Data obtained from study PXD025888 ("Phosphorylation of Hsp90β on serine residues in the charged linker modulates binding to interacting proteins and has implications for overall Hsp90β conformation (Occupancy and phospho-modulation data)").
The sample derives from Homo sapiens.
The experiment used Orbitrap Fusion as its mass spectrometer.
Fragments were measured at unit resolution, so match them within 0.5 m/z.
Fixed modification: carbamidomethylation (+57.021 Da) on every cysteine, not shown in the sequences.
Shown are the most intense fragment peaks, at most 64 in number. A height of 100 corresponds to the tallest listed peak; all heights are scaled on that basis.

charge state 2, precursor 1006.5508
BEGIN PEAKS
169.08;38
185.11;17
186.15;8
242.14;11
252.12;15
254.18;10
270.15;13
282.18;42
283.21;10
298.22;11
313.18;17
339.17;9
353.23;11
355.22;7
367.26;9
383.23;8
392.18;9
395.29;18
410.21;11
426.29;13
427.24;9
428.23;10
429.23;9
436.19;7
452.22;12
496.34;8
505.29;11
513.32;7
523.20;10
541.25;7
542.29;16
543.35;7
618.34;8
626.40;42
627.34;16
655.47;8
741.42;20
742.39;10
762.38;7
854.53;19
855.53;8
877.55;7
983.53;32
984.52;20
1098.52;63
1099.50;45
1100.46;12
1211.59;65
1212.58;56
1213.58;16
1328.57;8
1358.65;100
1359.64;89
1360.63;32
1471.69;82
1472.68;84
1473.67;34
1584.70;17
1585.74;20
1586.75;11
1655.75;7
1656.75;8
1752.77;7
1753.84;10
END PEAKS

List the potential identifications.
#1 ASTPAILFLDEIDSILGAR[+10.0083], 99%

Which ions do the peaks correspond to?
185.11 y(1)
242.14 b(3)-H2O
313.18 y(3)
339.17 b(4)-H2O
410.21 b(5)-H2O
426.29 y(4)
428.23 b(5)
513.32 a(6)
523.20 b(6)-H2O
541.25 b(6)
626.40 y(6)
627.34 y(6) 13C
741.42 y(7)
742.39 y(7) 13C
854.53 y(8)
855.53 y(8) 13C
983.53 y(9)
984.52 y(9) 13C
1098.52 y(10)
1099.50 y(10) 13C
1211.59 y(11)
1212.58 y(11) 13C
1358.65 y(12)
1359.64 y(12) 13C
1471.69 y(13)
1472.68 y(13) 13C
1655.75 y(15)
1656.75 y(15) 13C
1752.77 y(16)

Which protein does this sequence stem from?
ATPase family gene 2 protein homolog B (AFG2B, Q9BVQ7), residues 555 to 573.

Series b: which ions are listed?
b5 and b6.